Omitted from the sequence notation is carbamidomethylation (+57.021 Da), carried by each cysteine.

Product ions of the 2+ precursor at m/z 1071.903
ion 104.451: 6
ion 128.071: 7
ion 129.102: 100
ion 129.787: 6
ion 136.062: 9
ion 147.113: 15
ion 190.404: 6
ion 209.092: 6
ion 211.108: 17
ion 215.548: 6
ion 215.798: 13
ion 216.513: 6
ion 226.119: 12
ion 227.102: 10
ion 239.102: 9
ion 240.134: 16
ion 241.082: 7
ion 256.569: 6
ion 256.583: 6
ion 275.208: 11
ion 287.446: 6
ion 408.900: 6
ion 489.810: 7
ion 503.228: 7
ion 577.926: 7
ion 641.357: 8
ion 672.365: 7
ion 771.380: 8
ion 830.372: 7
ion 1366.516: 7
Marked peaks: nothing assigned
Possible identities: none found

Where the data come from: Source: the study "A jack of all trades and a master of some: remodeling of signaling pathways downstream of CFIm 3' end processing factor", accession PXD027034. The sample originates from Homo sapiens. Sample conditions: material: cultured cells (cell line). Data acquired on Q Exactive HF.